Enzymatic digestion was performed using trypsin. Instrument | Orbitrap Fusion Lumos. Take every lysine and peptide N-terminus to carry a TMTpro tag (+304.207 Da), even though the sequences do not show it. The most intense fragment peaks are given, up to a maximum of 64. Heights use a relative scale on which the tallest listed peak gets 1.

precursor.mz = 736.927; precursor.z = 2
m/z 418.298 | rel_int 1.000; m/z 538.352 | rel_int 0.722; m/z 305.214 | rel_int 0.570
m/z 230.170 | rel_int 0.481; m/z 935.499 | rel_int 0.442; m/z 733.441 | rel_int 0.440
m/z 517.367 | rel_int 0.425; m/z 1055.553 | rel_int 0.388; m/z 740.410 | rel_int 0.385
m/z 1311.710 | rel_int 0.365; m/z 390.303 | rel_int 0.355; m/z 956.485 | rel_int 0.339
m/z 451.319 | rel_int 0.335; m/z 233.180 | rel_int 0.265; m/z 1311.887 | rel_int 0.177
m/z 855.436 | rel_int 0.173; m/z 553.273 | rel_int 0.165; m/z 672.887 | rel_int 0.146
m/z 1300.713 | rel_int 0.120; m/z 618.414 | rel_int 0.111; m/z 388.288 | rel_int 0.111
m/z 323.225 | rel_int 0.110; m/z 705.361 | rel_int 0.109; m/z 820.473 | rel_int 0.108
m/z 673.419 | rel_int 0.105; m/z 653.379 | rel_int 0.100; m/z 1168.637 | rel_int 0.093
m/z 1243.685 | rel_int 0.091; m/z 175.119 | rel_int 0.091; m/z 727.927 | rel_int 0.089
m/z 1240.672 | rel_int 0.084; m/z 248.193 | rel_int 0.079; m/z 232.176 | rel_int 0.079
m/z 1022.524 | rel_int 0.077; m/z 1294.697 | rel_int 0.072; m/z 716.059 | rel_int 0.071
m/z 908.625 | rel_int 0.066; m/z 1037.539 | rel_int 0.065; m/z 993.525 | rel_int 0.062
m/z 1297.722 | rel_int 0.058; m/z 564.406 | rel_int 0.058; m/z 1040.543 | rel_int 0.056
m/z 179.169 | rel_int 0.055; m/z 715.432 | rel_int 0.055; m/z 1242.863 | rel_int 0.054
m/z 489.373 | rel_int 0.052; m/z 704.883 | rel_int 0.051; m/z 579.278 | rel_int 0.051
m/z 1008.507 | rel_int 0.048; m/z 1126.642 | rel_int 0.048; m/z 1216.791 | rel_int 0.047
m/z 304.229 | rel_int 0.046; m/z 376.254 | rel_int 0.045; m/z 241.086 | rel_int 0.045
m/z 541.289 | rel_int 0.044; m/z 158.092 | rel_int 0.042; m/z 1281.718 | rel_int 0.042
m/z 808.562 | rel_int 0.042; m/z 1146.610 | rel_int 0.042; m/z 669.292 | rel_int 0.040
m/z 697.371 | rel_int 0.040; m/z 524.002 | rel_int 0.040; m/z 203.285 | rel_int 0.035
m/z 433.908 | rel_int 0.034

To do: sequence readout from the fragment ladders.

Charge 2+ and m/z 736.927 put the neutral mass of the precursor at 1471.839 Da.

The y ladder begins at 19.018 (water plus a proton) and is read from the C-terminus:
y1 451.319: +432.301 = K(+304.21)
y2 538.352: +87.033 = S
y3 653.379: +115.027 = D
y4 740.410: +87.031 = S
y5 855.436: +115.026 = D
y6 956.485: +101.049 = T
y7 1055.553: +99.068 = V
Mass difference, last y ion to MH+: 417.29 = L/I with the terminal +304.21

b-ion ladder, read starting at the N-terminus, from a single proton (1.007):
b1 418.298: +417.291 = L/I with the terminal +304.21
b2 517.367: +99.069 = V
b3 618.414: +101.047 = T
b4 733.441: +115.027 = D
b5 820.473: +87.032 = S
b6 935.499: +115.026 = D
b7 1022.524: +87.025 = S
Gap between the last b ion and the whole peptide (MH+, less water): 432.31 = K(+304.21)

Record: peptide IVTDSDSK, matched; mass 1471.838 Da, calculated. The steps do not tell L from I, so the letters chosen there are not shown by the ladders.

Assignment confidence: very strong
Fragment ions:
- 418.298: b1
- 538.352: y2
- 305.214: intact tag
- 935.499: b6
- 733.441: b4
- 517.367: b2
- 1055.553: y7
- 740.410: y4
- 390.303: a1
- 956.485: y6
- 451.319: y1
- 855.436: y5
- 618.414: b3
- 820.473: b5
- 653.379: y3
- 727.927: precursor-18(2+)
- 1022.524: b7
- 1037.539: y7-18
- 715.432: b4-18
- 489.373: a2